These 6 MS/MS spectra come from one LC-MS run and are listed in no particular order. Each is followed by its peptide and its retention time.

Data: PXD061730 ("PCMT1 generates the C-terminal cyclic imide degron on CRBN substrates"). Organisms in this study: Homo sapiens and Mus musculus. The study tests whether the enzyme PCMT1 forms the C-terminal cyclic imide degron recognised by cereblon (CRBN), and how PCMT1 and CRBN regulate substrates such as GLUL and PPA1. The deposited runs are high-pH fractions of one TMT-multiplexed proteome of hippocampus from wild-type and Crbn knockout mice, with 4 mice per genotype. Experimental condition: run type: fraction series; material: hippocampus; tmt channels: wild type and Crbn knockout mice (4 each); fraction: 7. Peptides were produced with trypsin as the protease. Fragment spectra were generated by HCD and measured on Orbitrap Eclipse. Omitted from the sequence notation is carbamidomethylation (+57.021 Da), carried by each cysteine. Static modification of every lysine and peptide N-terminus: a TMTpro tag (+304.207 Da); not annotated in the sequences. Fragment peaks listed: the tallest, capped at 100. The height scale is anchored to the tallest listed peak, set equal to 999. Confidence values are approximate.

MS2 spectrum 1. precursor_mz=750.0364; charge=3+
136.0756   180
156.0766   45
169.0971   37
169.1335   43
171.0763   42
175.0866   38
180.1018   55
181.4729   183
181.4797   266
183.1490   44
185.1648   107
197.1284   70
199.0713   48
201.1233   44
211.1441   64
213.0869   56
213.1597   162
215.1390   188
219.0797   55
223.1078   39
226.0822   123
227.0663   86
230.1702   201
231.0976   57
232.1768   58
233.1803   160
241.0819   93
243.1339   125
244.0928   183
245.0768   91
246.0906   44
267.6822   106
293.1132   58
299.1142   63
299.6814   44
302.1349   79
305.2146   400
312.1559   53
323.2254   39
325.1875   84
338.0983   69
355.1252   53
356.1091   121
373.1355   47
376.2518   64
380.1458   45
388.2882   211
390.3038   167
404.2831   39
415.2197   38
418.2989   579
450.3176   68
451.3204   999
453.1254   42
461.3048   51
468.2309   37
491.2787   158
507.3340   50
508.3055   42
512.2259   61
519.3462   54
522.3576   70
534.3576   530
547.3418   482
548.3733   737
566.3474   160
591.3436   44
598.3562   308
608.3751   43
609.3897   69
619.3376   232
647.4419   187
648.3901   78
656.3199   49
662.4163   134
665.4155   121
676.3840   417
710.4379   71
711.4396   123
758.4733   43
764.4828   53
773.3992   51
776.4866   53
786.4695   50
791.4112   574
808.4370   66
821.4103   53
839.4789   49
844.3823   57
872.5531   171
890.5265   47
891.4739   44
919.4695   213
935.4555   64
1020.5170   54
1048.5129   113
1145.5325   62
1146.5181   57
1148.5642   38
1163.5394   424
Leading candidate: LEEDQEDMNELM[+15.9949]K (very strong)
Peak assignments: [(451.3204, "y1"), (598.3562, "y2"), (299.6814, "y2++"), (711.4396, "y3"), (418.2989, "b1"), (547.3418, "b2"), (676.3840, "b3"), (791.4112, "b4"), (919.4695, "b5"), (1048.5129, "b6"), (1163.5394, "b7"), (534.3576, "y2-CH4SO"), (267.6822, "y2-CH4SO++"), (647.4419, "y3-CH4SO"), (776.4866, "y4-CH4SO"), (890.5265, "y5-CH4SO"), (656.3199, "y8-H2O++"), (773.3992, "b4-H2O"), (1145.5325, "b7-H2O"), (1146.5181, "b7-NH3"), (390.3038, "a1"), (519.3462, "a2"), (648.3901, "a3"), (891.4739, "a5"), (1020.5170, "a6"), (355.1252, "internal EDQ-H2O"), (373.1355, "internal EDQ"), (305.2146, "cleaved tag")]
tR = 101.0 min

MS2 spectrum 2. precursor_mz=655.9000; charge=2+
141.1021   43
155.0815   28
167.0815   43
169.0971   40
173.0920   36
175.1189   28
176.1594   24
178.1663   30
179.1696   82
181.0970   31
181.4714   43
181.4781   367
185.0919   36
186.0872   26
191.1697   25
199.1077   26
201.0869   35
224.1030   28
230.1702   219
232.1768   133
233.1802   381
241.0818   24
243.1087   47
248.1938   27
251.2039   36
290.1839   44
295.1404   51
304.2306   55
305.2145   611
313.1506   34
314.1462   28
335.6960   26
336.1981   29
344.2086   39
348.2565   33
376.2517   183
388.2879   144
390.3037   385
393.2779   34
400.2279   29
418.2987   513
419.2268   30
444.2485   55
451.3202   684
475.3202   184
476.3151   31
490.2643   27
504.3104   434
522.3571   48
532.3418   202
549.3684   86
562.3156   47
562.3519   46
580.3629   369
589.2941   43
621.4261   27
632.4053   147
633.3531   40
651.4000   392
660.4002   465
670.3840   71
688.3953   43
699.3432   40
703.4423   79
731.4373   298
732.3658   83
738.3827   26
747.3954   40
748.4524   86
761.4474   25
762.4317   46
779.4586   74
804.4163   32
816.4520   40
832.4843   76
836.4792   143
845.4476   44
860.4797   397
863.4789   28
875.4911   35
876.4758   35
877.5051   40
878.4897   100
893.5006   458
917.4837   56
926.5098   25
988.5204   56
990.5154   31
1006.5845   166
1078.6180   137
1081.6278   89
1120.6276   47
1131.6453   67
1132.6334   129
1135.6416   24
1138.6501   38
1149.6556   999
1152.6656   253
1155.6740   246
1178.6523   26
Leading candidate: LGGQAEK (very strong)
Peak assignments: [(451.3202, "y1"), (580.3629, "y2"), (651.4000, "y3"), (779.4586, "y4"), (836.4792, "y5"), (893.5006, "y6"), (418.2987, "b1"), (475.3202, "b2"), (532.3418, "b3"), (660.4002, "b4"), (731.4373, "b5"), (860.4797, "b6"), (562.3519, "y2-H2O"), (761.4474, "y4-H2O"), (762.4317, "y4-NH3"), (875.4911, "y6-H2O"), (876.4758, "y6-NH3"), (390.3037, "a1"), (632.4053, "a4"), (703.4423, "a5"), (832.4843, "a6"), (243.1087, "internal GGQ"), (314.1462, "internal GGQA"), (305.2145, "cleaved tag")]
tR = 66.9 min

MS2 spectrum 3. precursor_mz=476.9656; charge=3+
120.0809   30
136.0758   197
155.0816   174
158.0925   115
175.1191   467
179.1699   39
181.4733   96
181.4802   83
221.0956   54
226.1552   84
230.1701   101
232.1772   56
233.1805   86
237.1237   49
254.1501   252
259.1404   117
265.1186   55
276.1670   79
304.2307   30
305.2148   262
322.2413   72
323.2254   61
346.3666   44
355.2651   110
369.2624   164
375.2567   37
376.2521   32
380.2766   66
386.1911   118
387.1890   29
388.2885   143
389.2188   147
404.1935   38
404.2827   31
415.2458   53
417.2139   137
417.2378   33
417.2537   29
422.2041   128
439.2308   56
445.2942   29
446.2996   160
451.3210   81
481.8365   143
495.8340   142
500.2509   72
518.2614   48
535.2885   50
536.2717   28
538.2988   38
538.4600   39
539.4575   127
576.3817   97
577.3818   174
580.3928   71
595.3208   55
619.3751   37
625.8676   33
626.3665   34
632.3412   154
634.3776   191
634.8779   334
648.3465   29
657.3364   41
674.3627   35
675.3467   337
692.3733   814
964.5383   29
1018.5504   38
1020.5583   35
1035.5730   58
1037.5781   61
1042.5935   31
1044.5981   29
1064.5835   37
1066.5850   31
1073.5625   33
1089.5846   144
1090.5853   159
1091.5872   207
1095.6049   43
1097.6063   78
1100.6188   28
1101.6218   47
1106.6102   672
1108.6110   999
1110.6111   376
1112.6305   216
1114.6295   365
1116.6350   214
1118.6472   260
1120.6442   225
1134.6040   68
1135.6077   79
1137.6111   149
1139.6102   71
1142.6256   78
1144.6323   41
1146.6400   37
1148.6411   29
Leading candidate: KPGVYTR (very strong)
Peak assignments: [(175.1191, "y1"), (276.1670, "y2"), (439.2308, "y3"), (538.2988, "y4"), (595.3208, "y5"), (692.3733, "y6"), (369.2624, "b1++"), (446.2996, "b3++"), (495.8340, "b4++"), (158.0925, "y1-NH3"), (259.1404, "y2-NH3"), (422.2041, "y3-NH3"), (674.3627, "y6-H2O"), (675.3467, "y6-NH3"), (619.3751, "b6-NH3++"), (254.1501, "internal PGV"), (417.2139, "internal PGVY"), (518.2614, "internal PGVYT"), (136.0758, "imm. Y"), (305.2148, "cleaved tag")]
tR = 64.5 min

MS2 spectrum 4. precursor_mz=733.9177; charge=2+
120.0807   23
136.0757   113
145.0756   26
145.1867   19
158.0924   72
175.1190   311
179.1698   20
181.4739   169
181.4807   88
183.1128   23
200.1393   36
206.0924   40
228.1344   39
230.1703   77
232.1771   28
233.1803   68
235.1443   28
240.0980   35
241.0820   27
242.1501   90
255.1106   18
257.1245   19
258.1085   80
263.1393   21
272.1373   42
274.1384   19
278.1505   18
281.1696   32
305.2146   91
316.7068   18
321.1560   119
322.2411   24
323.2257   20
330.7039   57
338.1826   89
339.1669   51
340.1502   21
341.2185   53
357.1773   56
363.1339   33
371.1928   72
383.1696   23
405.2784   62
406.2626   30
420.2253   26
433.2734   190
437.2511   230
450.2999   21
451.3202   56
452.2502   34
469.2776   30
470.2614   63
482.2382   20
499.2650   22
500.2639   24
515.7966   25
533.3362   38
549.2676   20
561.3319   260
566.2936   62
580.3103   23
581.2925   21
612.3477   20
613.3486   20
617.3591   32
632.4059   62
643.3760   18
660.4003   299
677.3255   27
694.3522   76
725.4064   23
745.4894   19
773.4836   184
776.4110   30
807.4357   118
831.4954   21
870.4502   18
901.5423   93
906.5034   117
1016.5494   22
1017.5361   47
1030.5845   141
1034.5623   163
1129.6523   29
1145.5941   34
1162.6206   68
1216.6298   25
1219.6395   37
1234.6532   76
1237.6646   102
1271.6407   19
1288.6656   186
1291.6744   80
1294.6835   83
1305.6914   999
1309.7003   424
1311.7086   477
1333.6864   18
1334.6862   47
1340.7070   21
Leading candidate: QQVLQEVYR (very strong)
Peak assignments: [(175.1190, "y1"), (338.1826, "y2"), (437.2511, "y3"), (566.2936, "y4"), (694.3522, "y5"), (807.4357, "y6"), (906.5034, "y7"), (1034.5623, "y8"), (433.2734, "b1"), (561.3319, "b2"), (660.4003, "b3"), (773.4836, "b4"), (901.5423, "b5"), (1030.5845, "b6"), (1129.6523, "b7"), (158.0924, "y1-NH3"), (321.1560, "y2-NH3"), (420.2253, "y3-NH3"), (549.2676, "y4-NH3"), (677.3255, "y5-NH3"), (339.1669, "y5-NH3++"), (1016.5494, "y8-H2O"), (1017.5361, "y8-NH3"), (643.3760, "b3-NH3"), (405.2784, "a1"), (533.3362, "a2"), (632.4059, "a3"), (745.4894, "a4"), (725.4064, "parent-NH3++"), (341.2185, "internal QVL"), (357.1773, "internal QEV"), (371.1928, "internal LQE"), (469.2776, "internal QVLQ"), (470.2614, "internal VLQE"), (136.0757, "imm. Y"), (305.2146, "cleaved tag")]
tR = 92.2 min

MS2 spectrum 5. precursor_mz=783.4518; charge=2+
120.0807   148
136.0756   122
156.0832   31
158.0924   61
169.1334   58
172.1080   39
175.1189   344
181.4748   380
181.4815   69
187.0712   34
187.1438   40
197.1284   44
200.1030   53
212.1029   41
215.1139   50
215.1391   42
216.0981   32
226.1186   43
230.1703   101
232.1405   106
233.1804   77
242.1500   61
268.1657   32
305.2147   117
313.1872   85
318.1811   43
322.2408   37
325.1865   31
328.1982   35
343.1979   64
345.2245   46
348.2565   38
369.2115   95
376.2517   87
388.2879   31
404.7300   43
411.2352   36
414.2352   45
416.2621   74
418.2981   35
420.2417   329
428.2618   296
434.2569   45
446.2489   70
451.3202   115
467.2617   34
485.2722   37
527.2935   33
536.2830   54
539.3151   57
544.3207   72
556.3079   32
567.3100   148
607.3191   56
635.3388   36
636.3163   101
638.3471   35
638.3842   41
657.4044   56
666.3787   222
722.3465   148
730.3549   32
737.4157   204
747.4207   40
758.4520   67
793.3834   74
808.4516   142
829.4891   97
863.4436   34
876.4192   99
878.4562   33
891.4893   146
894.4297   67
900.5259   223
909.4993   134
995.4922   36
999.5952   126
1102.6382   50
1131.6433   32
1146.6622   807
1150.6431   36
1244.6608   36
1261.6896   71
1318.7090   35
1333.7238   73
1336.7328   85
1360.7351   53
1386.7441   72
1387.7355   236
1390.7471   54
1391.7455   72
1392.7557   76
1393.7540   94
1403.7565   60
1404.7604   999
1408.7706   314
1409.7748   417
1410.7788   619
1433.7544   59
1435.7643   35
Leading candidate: DFVAATIQAIGR (very strong)
Peak assignments: [(175.1189, "y1"), (232.1405, "y2"), (345.2245, "y3"), (416.2621, "y4"), (544.3207, "y5"), (657.4044, "y6"), (758.4520, "y7"), (829.4891, "y8"), (900.5259, "y9"), (999.5952, "y10"), (1146.6622, "y11"), (420.2417, "b1"), (567.3100, "b2"), (666.3787, "b3"), (737.4157, "b4"), (808.4516, "b5"), (909.4993, "b6"), (1150.6431, "b8"), (158.0924, "y1-NH3"), (215.1139, "y2-NH3"), (328.1982, "y3-NH3"), (527.2935, "y5-NH3"), (891.4893, "b6-H2O"), (539.3151, "a2"), (638.3842, "a3"), (242.1500, "internal VAA"), (313.1872, "internal IQA"), (318.1811, "internal FVA"), (325.1865, "internal TIQ-H2O"), (343.1979, "internal TIQ"), (414.2352, "internal ATIQ"), (120.0807, "imm. F"), (305.2147, "cleaved tag")]
tR = 137.0 min

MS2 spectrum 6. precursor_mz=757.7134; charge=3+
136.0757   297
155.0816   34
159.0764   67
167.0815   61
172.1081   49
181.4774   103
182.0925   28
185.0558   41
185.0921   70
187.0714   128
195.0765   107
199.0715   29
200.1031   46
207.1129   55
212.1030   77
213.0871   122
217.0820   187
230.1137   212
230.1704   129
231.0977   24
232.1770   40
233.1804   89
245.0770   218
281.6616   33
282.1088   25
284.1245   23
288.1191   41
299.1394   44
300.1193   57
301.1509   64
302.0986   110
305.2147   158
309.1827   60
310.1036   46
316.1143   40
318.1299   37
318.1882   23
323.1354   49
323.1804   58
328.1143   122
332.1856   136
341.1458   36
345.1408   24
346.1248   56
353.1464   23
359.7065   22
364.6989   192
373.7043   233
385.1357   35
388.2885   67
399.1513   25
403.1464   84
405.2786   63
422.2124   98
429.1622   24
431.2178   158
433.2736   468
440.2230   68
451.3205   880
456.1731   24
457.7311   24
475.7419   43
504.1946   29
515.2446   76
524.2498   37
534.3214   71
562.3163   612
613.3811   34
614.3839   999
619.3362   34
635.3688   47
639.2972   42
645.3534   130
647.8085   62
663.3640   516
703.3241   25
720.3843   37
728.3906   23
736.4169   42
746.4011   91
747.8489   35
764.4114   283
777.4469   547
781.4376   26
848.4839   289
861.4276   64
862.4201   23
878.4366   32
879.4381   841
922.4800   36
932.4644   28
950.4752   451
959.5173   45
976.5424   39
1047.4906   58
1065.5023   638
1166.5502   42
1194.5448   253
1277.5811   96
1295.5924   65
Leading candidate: QETTDADETQAYYK (very strong)
Peak assignments: [(451.3205, "y1"), (614.3839, "y2"), (777.4469, "y3"), (848.4839, "y4"), (976.5424, "y5"), (433.2736, "b1"), (562.3163, "b2"), (663.3640, "b3"), (764.4114, "b4"), (879.4381, "b5"), (950.4752, "b6"), (1065.5023, "b7"), (1194.5448, "b8"), (1295.5924, "b9"), (959.5173, "y5-NH3"), (645.3534, "b3-H2O"), (746.4011, "b4-H2O"), (861.4276, "b5-H2O"), (932.4644, "b6-H2O"), (1047.4906, "b7-H2O"), (1277.5811, "b9-H2O"), (405.2786, "a1"), (534.3214, "a2"), (635.3688, "a3"), (736.4169, "a4"), (922.4800, "a6"), (1166.5502, "a8"), (159.0764, "internal DA-CO"), (172.1081, "internal QA-CO"), (187.0714, "internal DA"), (199.0715, "internal TD-H2O"), (200.1031, "internal QA"), (212.1030, "internal TQ-H2O"), (213.0871, "internal ET-H2O"), (217.0820, "internal TD"), (230.1137, "internal TQ"), (231.0977, "internal ET"), (245.0770, "internal DE"), (288.1191, "internal TDA"), (300.1193, "internal TTD-H2O"), (301.1509, "internal TQA"), (302.0986, "internal DAD"), (316.1143, "internal ADE"), (318.1299, "internal TTD"), (328.1143, "internal DET-H2O"), (346.1248, "internal DET"), (403.1464, "internal TDAD"), (136.0757, "imm. Y"), (305.2147, "cleaved tag")]
tR = 78.6 min